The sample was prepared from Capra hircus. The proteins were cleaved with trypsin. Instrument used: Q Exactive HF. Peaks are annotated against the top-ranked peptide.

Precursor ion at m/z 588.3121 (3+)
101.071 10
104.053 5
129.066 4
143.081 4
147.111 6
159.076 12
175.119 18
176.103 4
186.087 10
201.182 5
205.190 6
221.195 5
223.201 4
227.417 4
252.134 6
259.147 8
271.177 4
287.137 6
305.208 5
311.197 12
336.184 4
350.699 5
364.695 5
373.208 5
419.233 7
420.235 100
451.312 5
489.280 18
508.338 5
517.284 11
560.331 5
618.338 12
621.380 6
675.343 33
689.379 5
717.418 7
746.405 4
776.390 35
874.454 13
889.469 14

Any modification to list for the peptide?
Yes. The peptide carries the following: an iTRAQ 8-plex tag on the N-terminus.

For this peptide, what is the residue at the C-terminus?
Arginine, i.e. R.

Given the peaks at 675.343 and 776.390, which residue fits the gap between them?
Taking the difference yields 101.047, in agreement with threonine (T), residue mass 101.048.

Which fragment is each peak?
y1: 175.12
y4: 489.28
y6: 675.34
y7: 776.39
y8: 889.47
b1: 420.24
b2: 517.28
b4: 689.38
b5: 746.41
b6: 874.45
y2-NH3: 271.18
a3: 560.33
int TG: 159.08
int GQ: 186.09
int TGQ: 287.14
Imm-Q: 101.07

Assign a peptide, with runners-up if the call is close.
[+304.2054]-DPATGQLTGESNLR
Match probability: 98%